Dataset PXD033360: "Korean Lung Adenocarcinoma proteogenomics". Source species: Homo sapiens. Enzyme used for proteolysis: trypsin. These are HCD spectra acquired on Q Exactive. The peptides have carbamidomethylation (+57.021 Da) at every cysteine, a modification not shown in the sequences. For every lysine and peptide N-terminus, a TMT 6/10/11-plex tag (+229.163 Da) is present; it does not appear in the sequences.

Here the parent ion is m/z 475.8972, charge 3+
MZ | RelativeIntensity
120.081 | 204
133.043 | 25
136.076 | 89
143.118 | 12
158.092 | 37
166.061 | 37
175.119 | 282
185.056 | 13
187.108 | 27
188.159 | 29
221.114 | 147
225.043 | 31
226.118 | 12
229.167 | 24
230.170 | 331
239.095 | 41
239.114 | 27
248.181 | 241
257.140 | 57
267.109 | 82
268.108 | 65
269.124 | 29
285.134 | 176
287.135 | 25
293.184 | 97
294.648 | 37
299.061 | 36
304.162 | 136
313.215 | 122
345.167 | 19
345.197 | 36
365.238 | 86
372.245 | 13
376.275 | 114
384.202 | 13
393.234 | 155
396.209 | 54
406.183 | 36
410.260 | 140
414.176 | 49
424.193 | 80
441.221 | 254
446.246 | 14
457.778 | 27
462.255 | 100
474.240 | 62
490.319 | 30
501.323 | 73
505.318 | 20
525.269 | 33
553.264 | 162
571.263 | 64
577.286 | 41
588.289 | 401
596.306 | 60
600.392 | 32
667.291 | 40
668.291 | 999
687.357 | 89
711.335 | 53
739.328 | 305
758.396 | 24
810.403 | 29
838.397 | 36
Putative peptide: YCDAVFHER
How sure: 99%
Modifications: only the fixed ones; Molecular formula: C60[13C]4H93N16[15N]O18S; Calculated monoisotopic mass: 1424.6710 Da; Cleavages seen: 8 of 8; From protein: Transcriptional repressor CTCF (CTCF, P49711); Location: 471-479; Protein's organism: Homo sapiens; Neutral mass: 1424.670 Da
What each peak is: immonium F = 120.08, immonium C(cam) = 133.04, immonium Y = 136.08, y1-NH3 = 158.09, y1 = 175.12, y3++ = 221.11, tag ion = 230.17, HE-CO internal = 239.11, FH-CO internal = 257.14, HE internal = 267.11, FH internal = 285.13, y2-NH3 = 287.14, y4++ = 294.65, y2 = 304.16, a1 = 365.24, VFH internal = 384.20, b1 = 393.23, FHE internal = 414.18, y3-NH3 = 424.19, y3 = 441.22, a2 = 525.27, b2 = 553.26, y4-NH3 = 571.26, y4 = 588.29, b3 = 668.29, y5 = 687.36, a4 = 711.34, b4 = 739.33, y6 = 758.40, a5 = 810.40, b5 = 838.40